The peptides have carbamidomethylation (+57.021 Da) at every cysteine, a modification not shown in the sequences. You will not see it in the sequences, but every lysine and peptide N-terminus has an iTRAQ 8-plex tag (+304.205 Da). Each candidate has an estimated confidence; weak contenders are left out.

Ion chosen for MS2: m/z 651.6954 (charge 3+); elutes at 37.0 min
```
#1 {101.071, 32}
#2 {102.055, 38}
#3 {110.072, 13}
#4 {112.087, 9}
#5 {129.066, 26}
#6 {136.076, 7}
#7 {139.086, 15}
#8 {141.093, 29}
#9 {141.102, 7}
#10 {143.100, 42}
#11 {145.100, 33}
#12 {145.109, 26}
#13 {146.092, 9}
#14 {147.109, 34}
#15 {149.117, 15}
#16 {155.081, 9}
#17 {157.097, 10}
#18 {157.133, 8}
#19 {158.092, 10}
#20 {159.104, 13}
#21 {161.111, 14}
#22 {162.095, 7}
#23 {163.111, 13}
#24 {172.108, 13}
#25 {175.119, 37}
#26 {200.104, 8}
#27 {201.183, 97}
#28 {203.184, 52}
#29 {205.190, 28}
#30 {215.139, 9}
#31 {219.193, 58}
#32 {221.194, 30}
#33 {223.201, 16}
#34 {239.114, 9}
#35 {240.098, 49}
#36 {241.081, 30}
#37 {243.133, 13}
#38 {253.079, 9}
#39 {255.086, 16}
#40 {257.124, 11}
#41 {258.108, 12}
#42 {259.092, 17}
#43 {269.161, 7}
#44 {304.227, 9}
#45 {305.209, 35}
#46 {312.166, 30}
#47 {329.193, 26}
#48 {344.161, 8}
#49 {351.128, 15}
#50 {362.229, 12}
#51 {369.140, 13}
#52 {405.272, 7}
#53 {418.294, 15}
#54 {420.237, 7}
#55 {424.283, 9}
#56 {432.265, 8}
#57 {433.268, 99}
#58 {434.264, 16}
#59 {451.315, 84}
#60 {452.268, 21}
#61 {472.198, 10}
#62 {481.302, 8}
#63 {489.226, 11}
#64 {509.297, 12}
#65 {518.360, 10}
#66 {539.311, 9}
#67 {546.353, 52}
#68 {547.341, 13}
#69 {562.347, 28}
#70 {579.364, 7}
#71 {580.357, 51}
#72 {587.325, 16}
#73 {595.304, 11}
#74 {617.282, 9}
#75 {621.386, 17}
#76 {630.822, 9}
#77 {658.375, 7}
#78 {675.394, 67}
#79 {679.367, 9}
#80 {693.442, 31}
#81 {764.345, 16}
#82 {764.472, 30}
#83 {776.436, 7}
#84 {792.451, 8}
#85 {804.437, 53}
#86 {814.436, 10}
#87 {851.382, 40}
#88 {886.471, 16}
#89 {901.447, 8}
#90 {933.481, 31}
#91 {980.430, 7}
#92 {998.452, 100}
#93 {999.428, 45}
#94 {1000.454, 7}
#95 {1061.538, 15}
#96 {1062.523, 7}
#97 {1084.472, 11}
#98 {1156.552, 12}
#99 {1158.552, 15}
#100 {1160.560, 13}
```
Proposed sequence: QLEEEQQALQ(+0.98)K
Match confidence: near certain
Modified residues: deamidation on Q10; Calculated monoisotopic mass: 1952.0676 Da; Explained intensity: 31%; Protein: Tropomyosin beta chain (TPM2, P07951); Organism: Homo sapiens; Stretches of unproven order: none
Labelled peaks: y1 +K 451.32, y2 +Q(+0.98) 580.36, y3 +L 693.44, y4 +A 764.47, b1 +Q 433.27, b2 +L 546.35, b3 +E 675.39, b4 +E 804.44, b5 +E 933.48, b6 +Q 1061.54, y2-H2O 562.35, b3-NH3 658.38, a1 405.27, a2 518.36, Imm-Q 101.07, Imm-E 102.06, cleaved tag 305.21

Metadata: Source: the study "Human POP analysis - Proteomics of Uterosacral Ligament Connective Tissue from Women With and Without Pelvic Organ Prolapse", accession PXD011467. The sample material stems from Homo sapiens. Conditions of this sample: material: uterosacral ligament connective tissue. Proteolytic enzyme: trypsin. Source instrument: Q Exactive.